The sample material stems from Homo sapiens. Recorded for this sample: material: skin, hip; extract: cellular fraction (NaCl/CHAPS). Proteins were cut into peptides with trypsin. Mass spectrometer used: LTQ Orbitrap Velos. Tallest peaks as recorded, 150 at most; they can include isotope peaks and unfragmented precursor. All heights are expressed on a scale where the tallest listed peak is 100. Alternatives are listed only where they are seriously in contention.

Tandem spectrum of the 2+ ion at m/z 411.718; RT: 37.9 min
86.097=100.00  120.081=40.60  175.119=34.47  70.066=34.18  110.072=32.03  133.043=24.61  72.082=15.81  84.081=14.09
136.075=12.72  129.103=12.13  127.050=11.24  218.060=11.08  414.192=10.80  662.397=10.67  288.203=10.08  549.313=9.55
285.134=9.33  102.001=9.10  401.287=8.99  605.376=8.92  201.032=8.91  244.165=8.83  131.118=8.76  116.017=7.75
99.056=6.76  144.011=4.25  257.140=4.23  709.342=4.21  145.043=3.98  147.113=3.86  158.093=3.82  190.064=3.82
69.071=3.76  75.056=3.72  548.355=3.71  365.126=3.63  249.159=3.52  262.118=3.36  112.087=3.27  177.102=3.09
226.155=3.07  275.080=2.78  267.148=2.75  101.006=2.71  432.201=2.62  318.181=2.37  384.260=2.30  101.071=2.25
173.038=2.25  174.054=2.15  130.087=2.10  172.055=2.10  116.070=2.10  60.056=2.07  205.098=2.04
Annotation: y1 +R = 175.12, y2 +I = 288.20, y3 +L = 401.29, y4 +F = 548.36, y5 +G = 605.38, y6 +G = 662.40, b2 +C(cam)G = 218.06, b3 +G = 275.08, y1-NH3 = 158.09, y3-NH3 = 384.26, a1 = 133.04, a2 = 190.06, internal GF-CO = 177.10, internal GF = 205.10, internal GGF = 262.12, internal GFL = 318.18, imm. L/I = 86.10, imm. R-NH3 = 112.09, imm. F = 120.08
Ranked matches:
* C(cam)GGFLIR (secure, 98%)
Molecular formula: C36H59N11O9S | Calculated monoisotopic mass: 821.4218 Da | Cleavages seen: 6 of 6 | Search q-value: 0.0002